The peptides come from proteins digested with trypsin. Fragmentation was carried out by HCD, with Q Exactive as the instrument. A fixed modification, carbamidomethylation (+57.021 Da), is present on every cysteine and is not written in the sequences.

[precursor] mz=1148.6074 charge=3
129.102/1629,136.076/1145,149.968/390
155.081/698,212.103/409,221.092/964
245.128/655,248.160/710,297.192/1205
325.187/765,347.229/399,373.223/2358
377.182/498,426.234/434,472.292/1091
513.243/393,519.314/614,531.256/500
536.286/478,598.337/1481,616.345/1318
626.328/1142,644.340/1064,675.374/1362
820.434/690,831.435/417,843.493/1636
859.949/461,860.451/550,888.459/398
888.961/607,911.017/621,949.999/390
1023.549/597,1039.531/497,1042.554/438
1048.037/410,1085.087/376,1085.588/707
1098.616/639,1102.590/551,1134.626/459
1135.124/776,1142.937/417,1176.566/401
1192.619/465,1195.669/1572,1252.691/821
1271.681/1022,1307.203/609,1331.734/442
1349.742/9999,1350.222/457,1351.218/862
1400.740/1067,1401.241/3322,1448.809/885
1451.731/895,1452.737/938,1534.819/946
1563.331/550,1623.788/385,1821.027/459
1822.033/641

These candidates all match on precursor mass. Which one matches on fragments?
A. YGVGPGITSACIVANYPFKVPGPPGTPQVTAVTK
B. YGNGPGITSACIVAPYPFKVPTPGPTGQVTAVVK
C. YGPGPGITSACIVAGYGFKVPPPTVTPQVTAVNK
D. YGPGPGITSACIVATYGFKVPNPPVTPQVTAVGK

Answer A: YGVGPGITSACIVANYPFKVPGPPGTPQVTAVTK. Count the b and y ions that match: 24 for A, 1 for B, 3 for C and 2 for D.

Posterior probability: 0.99
Interpreted peaks: y14+ (1349.742); y27++ iso1 (1401.241); int PFK (373.223); y8+ (843.493); y1-H2O+ (129.102); y12+ (1195.669); y12++ (598.337); y14++ (675.374); a7+ (616.345); immonium Y (136.076); b7-H2O+ (626.328); int PFKV (472.292); y27++ (1400.740); b7+ (644.340); b2+ (221.092); y15+ (1448.809); y13+ (1252.691); y22++ iso1 (1135.124); int PQV (325.187); y2+ (248.160); y21++ iso1 (1085.588); int GP (155.081); int PF (245.128); y18+ iso1 (1822.033); y11+ (1098.616); y18++ (911.017); y5+ (519.314); b6+ (531.256); b4+ (377.182); b20-NH3++ (1039.531); int YPFK (536.286); y18+ (1821.027); y22++ (1134.626); y26++ (1350.222); y14-H2O+ (1331.734); int TPQV (426.234); p-NH3+++ (1142.937); b20++ (1048.037); int GPG (212.103); b12+ (1176.566); y3+ (347.229); b6-H2O+ (513.243); b16+ (1623.788); y21++ (1085.087)